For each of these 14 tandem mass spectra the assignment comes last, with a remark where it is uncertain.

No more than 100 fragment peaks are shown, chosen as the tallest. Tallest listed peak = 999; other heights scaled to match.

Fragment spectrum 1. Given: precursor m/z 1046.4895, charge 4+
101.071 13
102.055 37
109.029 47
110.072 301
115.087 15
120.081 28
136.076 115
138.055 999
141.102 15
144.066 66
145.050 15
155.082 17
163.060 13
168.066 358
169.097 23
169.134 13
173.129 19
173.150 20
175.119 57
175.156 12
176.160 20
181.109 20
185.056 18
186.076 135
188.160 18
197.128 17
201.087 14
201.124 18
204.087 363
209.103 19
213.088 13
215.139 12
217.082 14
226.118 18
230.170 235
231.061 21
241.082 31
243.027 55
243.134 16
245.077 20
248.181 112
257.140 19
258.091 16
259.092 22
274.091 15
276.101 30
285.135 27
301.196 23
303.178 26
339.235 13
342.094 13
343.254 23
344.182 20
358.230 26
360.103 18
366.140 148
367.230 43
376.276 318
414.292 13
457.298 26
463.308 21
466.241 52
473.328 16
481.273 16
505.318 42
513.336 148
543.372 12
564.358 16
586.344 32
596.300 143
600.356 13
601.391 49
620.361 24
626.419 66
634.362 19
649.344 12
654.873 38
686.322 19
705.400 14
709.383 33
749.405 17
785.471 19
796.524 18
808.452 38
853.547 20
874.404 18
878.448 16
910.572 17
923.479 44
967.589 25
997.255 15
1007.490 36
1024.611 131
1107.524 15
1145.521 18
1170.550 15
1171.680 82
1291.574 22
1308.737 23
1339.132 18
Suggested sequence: not identified
Observed mass: 4181.929 Da

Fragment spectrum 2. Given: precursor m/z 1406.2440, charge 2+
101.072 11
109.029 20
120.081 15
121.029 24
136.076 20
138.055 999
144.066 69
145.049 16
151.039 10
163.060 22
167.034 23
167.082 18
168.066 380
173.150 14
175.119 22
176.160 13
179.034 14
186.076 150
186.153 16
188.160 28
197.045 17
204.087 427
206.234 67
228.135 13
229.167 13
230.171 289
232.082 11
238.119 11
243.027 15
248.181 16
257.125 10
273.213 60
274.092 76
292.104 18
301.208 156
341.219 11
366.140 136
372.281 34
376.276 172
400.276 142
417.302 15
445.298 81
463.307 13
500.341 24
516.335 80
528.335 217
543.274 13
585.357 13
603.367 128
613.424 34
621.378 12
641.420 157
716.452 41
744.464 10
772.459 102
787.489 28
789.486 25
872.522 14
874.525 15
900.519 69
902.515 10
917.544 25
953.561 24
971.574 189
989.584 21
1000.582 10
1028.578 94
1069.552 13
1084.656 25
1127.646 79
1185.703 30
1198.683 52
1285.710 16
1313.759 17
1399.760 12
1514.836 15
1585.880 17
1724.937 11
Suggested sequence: no peptide assigned
Observed mass: 2810.473 Da

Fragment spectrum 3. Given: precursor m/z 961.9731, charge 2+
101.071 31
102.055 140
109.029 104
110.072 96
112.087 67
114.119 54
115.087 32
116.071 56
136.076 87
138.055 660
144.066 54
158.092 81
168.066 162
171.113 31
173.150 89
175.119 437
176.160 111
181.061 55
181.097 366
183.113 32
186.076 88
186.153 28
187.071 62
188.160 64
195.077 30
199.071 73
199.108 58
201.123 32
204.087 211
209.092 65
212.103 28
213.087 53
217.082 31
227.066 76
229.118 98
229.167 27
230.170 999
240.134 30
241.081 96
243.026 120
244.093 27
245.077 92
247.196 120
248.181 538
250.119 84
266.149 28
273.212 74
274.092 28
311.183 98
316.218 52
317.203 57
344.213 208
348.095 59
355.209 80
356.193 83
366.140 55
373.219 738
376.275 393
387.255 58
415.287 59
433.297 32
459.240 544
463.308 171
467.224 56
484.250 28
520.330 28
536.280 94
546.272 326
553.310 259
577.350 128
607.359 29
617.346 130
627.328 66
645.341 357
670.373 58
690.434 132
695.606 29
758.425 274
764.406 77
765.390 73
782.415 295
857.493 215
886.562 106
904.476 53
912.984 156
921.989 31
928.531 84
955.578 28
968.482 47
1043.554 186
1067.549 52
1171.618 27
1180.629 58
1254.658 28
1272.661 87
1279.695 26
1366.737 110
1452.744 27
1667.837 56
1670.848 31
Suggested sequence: (+229.16)-NDSVIVADQTPT(+79.97)PTR (98%)
Modifications: a TMT 6/10/11-plex tag on the N-terminus and phosphorylation on T12; Calculated mass: 1921.9349 Da; Precursor mass error: -1.7 ppm; Observed mass: 1921.932 Da
Ions assigned: 101.07 [immonium Q]; 112.09 [immonium R-NH3]; 158.09 [y1-NH3]; 175.12 [y1]; 230.17 [intact tag]; 316.22 [a1]; 344.21 [b1]; 355.21 [y3-H2O]; 356.19 [y3-NH3]; 373.22 [y3]; 459.24 [b2]; 546.27 [b3]; 553.31 [y5-H3PO4]; 617.35 [a4]; 627.33 [b4-H2O]; 645.34 [b4]; 758.43 [b5]; 782.42 [y7-H3PO4]; 857.49 [b6]; 912.98 [precursor-H3PO4^2]; 928.53 [b7]; 968.48 [y9-H3PO4]; 1043.55 [b8]; 1067.55 [y10-H3PO4]; 1171.62 [b9]; 1180.63 [y11-H3PO4]; 1254.66 [b10-H2O]; 1272.66 [b10]; 1279.70 [y12-H3PO4]; 1366.74 [y13-H3PO4]; 1452.74 [b12-H3PO4]

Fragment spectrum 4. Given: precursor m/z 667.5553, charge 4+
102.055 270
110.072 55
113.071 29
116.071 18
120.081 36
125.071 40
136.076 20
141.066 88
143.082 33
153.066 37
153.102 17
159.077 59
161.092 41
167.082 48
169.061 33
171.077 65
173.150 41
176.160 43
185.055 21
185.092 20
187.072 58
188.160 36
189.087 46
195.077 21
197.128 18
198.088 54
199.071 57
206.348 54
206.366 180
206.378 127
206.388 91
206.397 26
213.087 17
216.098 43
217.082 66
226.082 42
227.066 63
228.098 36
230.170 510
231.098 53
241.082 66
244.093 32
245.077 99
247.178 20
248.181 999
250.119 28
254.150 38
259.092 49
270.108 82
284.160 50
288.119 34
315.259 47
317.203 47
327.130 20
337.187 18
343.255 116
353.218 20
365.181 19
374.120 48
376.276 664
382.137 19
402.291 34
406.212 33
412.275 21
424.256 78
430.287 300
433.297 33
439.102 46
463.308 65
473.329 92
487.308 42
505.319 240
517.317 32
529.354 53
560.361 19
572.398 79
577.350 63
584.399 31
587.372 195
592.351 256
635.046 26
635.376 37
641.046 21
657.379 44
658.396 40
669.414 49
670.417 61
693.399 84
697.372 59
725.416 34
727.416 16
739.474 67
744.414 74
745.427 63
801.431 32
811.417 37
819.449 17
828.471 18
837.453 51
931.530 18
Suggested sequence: none found
Observed mass: 2666.192 Da

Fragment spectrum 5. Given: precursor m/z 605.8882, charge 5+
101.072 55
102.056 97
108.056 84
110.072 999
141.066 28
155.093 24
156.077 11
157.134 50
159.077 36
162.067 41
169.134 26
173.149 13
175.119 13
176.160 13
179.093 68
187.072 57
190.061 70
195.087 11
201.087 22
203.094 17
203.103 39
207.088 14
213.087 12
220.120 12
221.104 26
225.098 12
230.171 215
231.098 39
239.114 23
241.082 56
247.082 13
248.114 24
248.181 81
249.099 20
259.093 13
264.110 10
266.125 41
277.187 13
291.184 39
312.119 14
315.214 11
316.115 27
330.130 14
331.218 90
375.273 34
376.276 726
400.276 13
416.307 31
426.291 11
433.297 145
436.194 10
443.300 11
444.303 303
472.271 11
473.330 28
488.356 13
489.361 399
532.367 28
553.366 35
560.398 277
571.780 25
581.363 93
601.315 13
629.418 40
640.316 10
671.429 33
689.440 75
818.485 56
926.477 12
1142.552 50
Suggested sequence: none found
Observed mass: 3024.405 Da

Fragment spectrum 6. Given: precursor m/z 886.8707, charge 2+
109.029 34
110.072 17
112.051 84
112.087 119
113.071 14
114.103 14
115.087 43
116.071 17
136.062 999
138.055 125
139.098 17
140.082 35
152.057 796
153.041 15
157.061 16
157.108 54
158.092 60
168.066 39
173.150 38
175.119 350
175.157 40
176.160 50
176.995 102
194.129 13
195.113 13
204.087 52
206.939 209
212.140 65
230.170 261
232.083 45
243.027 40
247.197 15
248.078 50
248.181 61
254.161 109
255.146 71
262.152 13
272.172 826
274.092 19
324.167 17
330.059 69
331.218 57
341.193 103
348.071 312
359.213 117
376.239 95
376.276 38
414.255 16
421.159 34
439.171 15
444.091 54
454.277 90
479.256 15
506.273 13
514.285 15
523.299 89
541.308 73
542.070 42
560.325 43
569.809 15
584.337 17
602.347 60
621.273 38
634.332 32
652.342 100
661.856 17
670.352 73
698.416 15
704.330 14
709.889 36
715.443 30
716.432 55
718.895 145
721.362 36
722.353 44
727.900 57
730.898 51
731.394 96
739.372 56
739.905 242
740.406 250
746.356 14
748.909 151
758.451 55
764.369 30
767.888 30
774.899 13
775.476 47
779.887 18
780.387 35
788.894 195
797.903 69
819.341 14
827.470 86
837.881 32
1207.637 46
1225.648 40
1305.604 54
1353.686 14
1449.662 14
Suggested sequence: (+229.16)-ESRRS(+79.97)ES(+79.97)LS(+79.97)PR (65%) or (+229.16)-ES(+79.97)RRS(+79.97)ESLS(+79.97)PR (30%) or (+229.16)-ES(+79.97)RRSES(+79.97)LS(+79.97)PR (5%)
Positional isomers that this scan does not fully resolve.
Observed mass: 1771.727 Da
Ions assigned (top candidate): 112.09 [immonium R-NH3]; 157.11 [y1-H2O]; 158.09 [y1-NH3]; 175.12 [y1]; 230.17 [intact tag]; 254.16 [y2-H2O]; 255.15 [y2-NH3]; 272.17 [y2]; 331.22 [a1]; 341.19 [y3-H3PO4]; 359.21 [b1]; 421.16 [y3-H2O]; 439.17 [y3]; 454.28 [y4-H3PO4]; 584.34 [b3-H2O]; 602.35 [b3]; 621.27 [y5-H3PO4]; 758.45 [b4]; 827.47 [b5-H3PO4]; 837.88 [precursor-H3PO4^2]

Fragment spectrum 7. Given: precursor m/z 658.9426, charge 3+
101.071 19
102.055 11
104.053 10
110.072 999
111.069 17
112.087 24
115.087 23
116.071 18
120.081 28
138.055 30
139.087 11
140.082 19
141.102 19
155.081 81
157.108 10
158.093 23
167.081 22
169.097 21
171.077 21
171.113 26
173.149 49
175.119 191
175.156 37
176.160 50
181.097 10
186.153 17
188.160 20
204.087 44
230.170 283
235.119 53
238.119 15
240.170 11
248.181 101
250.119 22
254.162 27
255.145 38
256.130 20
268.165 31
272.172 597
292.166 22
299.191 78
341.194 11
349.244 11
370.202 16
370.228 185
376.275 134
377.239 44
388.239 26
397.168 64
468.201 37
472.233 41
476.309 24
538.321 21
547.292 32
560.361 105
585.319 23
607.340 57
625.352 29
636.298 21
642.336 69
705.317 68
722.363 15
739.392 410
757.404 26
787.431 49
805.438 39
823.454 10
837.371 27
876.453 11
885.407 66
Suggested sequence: (+229.16)-S(+79.97)APAS(+79.97)PTHPGLMS(+79.97)PR (85%) or (+229.16)-S(+79.97)APASPT(+79.97)HPGLMS(+79.97)PR (15%)
Positional isomers that this scan does not fully resolve.
Modifications: a TMT 6/10/11-plex tag on the N-terminus, phosphorylation on S1, phosphorylation on S5 and phosphorylation on S13; Calculated mass: 1973.8076 Da; Precursor mass error: -0.8 ppm; Observed mass: 1973.806 Da
Ions assigned (top candidate): 104.05 [immonium M]; 110.07 [immonium H]; 112.09 [immonium R-NH3]; 141.10 [int. AP-CO]; 155.08 [int. PG]; 157.11 [y1-H2O]; 158.09 [y1-NH3]; 169.10 [int. AP]; 171.11 [int. GL]; 175.12 [y1]; 230.17 [intact tag]; 235.12 [int. HP]; 254.16 [y2-H2O]; 255.15 [y2-NH3]; 268.17 [int. PGL]; 272.17 [y2]; 341.19 [y3-H3PO4]; 370.20 [y7-H3PO4^2]; 370.23 [b2-H3PO4]; 397.17 [b1]; 468.20 [b2]; 472.23 [y4-H3PO4]; 538.32 [b4-H3PO4]; 585.32 [y5-H3PO4]; 636.30 [b4]; 642.34 [y6-H3PO4]; 705.32 [b5-H3PO4]; 739.39 [y7-H3PO4]; 837.37 [y7]; 876.45 [y8-H3PO4]

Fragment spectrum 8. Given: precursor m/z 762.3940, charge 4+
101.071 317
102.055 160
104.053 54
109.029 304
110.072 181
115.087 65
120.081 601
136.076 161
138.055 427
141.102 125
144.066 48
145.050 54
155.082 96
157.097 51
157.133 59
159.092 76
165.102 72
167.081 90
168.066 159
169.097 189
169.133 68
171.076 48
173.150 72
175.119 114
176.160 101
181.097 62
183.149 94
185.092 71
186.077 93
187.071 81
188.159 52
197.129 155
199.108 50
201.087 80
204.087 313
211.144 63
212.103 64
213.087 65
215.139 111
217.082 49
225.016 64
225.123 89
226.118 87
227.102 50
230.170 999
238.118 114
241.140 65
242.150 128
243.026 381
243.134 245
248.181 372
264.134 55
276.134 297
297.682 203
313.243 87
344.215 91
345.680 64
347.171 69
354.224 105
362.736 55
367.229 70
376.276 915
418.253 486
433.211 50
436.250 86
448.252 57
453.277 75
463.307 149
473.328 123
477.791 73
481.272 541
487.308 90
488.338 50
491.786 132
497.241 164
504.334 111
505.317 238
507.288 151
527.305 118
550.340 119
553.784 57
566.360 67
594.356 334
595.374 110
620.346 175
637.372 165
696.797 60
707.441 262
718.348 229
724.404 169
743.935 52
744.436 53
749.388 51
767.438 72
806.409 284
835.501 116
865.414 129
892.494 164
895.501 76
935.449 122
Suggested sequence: (+229.16)-NHLLQFALES(+79.97)PAK(+229.16)S(+79.97)PASSSSK(+229.16) (99%)
Modifications: a TMT 6/10/11-plex tag on the N-terminus, phosphorylation on S10, a TMT 6/10/11-plex tag on K13, phosphorylation on S14 and a TMT 6/10/11-plex tag on K21; Calculated mass: 3045.5546 Da; Precursor mass error: -2.5 ppm; Observed mass: 3045.547 Da
Ions assigned: 101.07 [immonium Q]; 102.06 [immonium E]; 110.07 [immonium H]; 120.08 [immonium F]; 230.17 [intact tag]; 241.14 [b2^2]; 297.68 [b3^2]; 344.22 [b1]; 347.17 [int. QFA]; 354.22 [b4^2]; 376.28 [y1]; 418.25 [b5^2]; 453.28 [a2]; 463.31 [y2]; 481.27 [b2]; 491.79 [b6^2]; 527.31 [b7^2]; 550.34 [y3]; 566.36 [a3]; 594.36 [b3]; 620.35 [y4-NH3]; 637.37 [y4]; 707.44 [b4]; 724.40 [y5]; 743.94 [y11-H3PO4^2]; 744.44 [y11-H3PO4^2 M+1]; 835.50 [b5]; 892.49 [y7]

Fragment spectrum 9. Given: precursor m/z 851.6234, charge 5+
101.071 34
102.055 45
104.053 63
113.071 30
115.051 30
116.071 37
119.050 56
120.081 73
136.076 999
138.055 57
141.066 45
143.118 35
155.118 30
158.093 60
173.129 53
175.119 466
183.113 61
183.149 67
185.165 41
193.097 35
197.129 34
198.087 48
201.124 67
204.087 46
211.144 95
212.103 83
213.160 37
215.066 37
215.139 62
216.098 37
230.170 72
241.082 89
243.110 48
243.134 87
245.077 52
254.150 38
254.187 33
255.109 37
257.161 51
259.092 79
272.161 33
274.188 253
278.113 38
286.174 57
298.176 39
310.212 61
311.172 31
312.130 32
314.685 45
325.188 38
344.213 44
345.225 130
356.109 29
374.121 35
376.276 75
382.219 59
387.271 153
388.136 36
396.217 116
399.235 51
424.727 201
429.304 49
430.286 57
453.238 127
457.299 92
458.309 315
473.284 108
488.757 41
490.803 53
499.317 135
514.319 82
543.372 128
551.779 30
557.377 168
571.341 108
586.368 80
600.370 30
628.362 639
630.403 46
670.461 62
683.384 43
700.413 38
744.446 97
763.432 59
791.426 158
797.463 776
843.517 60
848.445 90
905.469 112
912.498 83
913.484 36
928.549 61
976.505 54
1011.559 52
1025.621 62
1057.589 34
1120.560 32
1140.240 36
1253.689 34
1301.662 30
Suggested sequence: no peptide assigned
Observed mass: 4253.081 Da

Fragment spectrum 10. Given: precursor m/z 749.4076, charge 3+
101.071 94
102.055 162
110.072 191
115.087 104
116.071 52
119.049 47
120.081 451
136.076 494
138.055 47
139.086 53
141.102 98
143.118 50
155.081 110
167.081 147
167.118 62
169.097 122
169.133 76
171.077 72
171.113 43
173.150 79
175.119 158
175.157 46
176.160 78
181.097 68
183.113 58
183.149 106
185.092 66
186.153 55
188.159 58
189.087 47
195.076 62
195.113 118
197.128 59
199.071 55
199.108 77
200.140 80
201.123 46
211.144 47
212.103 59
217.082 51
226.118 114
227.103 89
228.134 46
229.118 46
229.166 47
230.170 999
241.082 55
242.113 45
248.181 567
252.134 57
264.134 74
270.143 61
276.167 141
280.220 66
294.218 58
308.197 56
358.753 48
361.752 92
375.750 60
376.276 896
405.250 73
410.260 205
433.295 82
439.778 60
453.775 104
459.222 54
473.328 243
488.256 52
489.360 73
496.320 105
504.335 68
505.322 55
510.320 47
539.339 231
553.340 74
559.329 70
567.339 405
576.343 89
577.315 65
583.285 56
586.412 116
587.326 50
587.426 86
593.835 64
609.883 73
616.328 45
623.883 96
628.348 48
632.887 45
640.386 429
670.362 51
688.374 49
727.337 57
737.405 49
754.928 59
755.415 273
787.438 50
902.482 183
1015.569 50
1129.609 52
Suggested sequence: (+229.16)-K(+229.16)YS(+79.97)SLNLFDTYK(+229.16) (95%)
Modifications: a TMT 6/10/11-plex tag on the N-terminus, a TMT 6/10/11-plex tag on K1, phosphorylation on S3 and a TMT 6/10/11-plex tag on K12; Calculated mass: 2245.2004 Da; Precursor mass error: +0.2 ppm; Observed mass: 2245.201 Da
Ions assigned: 120.08 [immonium F]; 136.08 [immonium Y]; 230.17 [intact tag]; 294.22 [b1^2]; 375.75 [b2^2]; 376.28 [y1]; 410.26 [b3-H3PO4^2]; 453.78 [b4-H3PO4^2]; 510.32 [b5-H3PO4^2]; 539.34 [y2]; 567.34 [b6-H3PO4^2]; 587.43 [b1]; 616.33 [b6^2]; 623.88 [b7-H3PO4^2]; 640.39 [y3]; 737.41 [y4-H2O]; 754.93 [b9-H3PO4^2]; 755.42 [y4]; 902.48 [y5]; 1015.57 [y6]; 1129.61 [y7]

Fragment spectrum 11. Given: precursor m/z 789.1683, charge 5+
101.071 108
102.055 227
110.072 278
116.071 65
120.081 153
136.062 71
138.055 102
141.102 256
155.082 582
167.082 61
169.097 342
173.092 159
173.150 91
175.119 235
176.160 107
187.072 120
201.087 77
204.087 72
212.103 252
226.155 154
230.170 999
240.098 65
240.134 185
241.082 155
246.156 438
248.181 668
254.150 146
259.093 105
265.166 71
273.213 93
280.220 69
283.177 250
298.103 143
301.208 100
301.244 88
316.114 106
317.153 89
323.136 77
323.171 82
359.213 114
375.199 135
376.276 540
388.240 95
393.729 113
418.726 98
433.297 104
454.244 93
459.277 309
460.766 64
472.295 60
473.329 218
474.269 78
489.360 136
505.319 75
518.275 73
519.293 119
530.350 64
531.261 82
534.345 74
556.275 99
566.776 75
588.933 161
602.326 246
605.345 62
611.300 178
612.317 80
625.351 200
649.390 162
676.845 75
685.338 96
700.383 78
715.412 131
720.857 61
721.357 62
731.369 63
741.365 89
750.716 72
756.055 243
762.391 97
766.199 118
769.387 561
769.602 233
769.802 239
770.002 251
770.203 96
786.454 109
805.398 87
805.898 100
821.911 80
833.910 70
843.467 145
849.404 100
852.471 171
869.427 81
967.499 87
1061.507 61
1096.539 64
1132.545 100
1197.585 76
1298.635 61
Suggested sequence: (+229.16)-EHDK(+229.16)S(+79.97)GEEEQGAEEGPGVPAATTEDHIQVEAR picked at isotope +1 (98%)
Modifications: a TMT 6/10/11-plex tag on the N-terminus, a TMT 6/10/11-plex tag on K4 and phosphorylation on S5; Calculated mass: 3939.8166 Da; Observed mass: 3940.805 Da (M+1 peak)
Ions assigned: 101.07 [immonium Q]; 102.06 [immonium E]; 110.07 [immonium H]; 175.12 [y1]; 212.10 [int. GPG]; 230.17 [intact tag]; 240.13 [int. PAA]; 246.16 [y2]; 254.15 [int. PGV]; 298.10 [int. GEE-H2O]; 316.11 [int. GEE]; 323.17 [y8^3]; 359.21 [b1]; 375.20 [y3]; 474.27 [y4]; 519.29 [b5-H3PO4^2]; 588.93 [b11^3]; 602.33 [y5]; 611.30 [b3]; 676.85 [b8-H3PO4^2]; 685.34 [y12^2]; 715.41 [y6]; 720.86 [y13^2]; 721.36 [y13^2 M+1]; 741.37 [b9-H3PO4^2]; 769.39 [y14^2]; 805.40 [b10-H3PO4^2]; 805.90 [b10-H3PO4^2 M+1]; 833.91 [b11-H3PO4^2]; 852.47 [y7]; 869.43 [b12-H3PO4^2]; 967.50 [y8]; 1096.54 [y9]; 1197.59 [y10]; 1298.64 [y11]

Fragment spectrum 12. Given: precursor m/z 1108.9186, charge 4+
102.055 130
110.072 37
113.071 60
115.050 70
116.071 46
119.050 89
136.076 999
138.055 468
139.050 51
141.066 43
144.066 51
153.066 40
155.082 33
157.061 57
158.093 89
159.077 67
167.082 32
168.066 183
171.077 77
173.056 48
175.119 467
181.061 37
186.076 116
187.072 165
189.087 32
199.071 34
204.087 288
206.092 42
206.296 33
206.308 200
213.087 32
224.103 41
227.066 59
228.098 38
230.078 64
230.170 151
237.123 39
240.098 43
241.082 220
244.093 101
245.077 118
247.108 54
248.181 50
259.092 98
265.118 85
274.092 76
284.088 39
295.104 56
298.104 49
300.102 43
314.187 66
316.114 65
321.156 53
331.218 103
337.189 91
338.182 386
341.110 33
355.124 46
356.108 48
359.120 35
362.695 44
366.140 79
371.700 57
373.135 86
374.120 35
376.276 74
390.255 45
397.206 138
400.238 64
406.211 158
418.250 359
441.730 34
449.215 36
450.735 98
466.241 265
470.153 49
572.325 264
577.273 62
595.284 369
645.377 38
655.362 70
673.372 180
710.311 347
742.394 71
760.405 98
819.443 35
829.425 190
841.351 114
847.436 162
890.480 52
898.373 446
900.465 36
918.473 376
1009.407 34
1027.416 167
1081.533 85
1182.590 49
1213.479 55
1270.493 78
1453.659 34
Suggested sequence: unassigned
Observed mass: 4431.645 Da

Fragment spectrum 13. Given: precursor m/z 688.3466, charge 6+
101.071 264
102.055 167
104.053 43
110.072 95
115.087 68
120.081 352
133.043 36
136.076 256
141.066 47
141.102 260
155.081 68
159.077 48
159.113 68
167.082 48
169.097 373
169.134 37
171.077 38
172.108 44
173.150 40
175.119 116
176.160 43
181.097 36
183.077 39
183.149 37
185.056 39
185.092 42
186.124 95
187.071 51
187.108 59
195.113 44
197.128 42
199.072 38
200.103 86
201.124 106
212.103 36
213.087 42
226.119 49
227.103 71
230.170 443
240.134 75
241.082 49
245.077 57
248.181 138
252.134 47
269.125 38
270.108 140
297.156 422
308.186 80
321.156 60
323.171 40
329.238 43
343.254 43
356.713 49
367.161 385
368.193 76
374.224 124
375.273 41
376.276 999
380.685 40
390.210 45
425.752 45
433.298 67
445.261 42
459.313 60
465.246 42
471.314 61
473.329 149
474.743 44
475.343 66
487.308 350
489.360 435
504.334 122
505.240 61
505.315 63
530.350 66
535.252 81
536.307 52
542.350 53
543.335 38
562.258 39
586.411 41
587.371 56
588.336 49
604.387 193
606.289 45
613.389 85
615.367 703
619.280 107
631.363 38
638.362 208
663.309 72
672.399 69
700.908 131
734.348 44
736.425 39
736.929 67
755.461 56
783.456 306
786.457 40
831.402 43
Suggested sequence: none found
Observed mass: 4124.036 Da

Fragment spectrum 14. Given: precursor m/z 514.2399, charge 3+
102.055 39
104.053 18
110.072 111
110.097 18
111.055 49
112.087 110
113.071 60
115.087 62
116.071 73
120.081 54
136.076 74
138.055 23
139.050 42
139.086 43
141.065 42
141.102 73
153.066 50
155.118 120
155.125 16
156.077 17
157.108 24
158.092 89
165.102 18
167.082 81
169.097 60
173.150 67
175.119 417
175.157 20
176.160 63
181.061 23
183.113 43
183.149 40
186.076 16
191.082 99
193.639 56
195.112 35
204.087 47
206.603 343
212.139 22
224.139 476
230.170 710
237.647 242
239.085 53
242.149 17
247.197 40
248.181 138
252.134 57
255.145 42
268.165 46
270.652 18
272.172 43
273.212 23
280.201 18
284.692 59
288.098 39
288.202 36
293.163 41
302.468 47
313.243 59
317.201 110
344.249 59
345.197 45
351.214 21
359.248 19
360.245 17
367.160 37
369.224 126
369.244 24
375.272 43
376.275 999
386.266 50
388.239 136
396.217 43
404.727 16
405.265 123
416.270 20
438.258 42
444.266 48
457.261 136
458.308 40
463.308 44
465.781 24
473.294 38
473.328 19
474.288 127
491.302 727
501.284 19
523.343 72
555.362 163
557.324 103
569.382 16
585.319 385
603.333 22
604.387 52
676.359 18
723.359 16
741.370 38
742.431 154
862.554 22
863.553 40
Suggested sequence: (+229.16)-SAS(+79.97)QS(+79.97)SLDK(+229.16) (45%) or (+229.16)-SAS(+79.97)QSS(+79.97)LDK(+229.16) (40%) or (+229.16)-SASQS(+79.97)S(+79.97)LDK(+229.16) (15%)
Positional isomers that this scan does not fully resolve.
Observed mass: 1539.698 Da
Ions assigned (top candidate): 230.17 [intact tag]; 317.20 [b1]; 359.25 [y1-NH3]; 360.25 [a2]; 376.28 [y1]; 388.24 [b2]; 457.26 [b3-H3PO4]; 473.29 [y2-H2O]; 491.30 [y2]; 585.32 [b4-H3PO4]; 604.39 [y3]

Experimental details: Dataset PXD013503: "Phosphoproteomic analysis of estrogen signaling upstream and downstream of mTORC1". Organism(s): Homo sapiens. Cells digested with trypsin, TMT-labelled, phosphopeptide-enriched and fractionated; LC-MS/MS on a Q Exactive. The data come from Q Exactive.